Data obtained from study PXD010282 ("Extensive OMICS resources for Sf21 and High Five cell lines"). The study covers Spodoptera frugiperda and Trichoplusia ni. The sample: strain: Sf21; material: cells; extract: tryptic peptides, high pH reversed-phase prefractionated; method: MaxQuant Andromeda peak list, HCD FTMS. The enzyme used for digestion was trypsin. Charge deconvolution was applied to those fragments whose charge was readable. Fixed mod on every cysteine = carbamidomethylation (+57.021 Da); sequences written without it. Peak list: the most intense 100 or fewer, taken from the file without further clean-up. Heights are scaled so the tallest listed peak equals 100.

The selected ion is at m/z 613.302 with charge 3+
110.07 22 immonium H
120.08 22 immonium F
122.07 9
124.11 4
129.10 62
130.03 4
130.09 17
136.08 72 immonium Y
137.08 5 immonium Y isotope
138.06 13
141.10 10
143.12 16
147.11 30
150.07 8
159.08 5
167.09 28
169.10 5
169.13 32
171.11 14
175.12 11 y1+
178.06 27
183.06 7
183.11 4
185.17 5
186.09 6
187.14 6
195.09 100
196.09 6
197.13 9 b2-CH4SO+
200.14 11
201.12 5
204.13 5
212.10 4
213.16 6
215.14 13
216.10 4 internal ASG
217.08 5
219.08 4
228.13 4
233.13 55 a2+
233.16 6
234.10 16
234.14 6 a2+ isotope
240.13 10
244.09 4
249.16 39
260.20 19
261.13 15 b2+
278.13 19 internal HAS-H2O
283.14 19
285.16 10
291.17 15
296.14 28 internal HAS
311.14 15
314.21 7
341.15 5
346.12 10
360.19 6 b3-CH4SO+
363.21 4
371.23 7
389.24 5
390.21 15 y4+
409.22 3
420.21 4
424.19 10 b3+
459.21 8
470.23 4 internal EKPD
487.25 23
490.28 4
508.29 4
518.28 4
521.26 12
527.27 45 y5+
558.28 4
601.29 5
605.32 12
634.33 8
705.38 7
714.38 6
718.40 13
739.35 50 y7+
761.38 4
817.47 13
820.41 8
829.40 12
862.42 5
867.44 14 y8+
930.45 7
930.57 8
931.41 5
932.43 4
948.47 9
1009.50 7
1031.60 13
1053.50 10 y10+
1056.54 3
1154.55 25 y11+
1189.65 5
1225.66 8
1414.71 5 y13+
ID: M(ox)IYFLTGEKPDHASGR (confident, 99%)
Modified residues: oxidation on M1
Formula: C81H124N22O25S
Monoisotopic mass: 1836.8829 Da
Intensity explained: 34%
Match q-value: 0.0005
Neutral mass: 1836.884 Da
Residues whose order the peaks leave open: M1-I2, F4-L5, G7-E8, P10-D11, A13-G15